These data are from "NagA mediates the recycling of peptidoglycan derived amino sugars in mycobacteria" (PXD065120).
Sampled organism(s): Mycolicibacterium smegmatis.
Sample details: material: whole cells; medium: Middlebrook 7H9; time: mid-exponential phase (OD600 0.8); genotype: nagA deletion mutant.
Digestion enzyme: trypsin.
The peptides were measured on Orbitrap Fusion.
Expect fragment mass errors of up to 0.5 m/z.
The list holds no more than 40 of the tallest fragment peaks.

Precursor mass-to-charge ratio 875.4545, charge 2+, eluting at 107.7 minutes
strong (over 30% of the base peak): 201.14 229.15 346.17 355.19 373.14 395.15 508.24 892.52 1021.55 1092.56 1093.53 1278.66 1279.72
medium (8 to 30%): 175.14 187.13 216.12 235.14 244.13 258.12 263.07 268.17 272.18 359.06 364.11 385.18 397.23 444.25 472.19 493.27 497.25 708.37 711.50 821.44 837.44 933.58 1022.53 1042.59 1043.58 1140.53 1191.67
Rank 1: DLSGVSVAEALAEIGYR
Confidence: confident, 99%
PTMs: none; Backbone bonds with an ion: 12 of 16; From protein: N-carbamoyl-L-amino acid amidohydrolase (MSMEG_0819, A0QQN5); Residues: 159-175; Species: Mycolicibacterium smegmatis; Neutral mass: 1748.894 Da; Residues whose order the peaks leave open: D1-L2, S3-G4, A12-E13, G15-Y16
Fragment annotation:
y(1) 175.14
a(2) 201.14
b(2) 229.15
b(4)-H2O 355.19
b(4) 373.14
y(3) 395.15
a(5) 444.25
b(5) 472.19
y(4) 508.24
y(6) 708.37
y(7) 821.44
y(8) 892.52
y(9) 1021.55
y(9) 13C 1022.53
b(11) 1042.59
y(10) 1092.56
y(10) 13C 1093.53
y(11) 1191.67
y(12) 1278.66
y(12) 13C 1279.72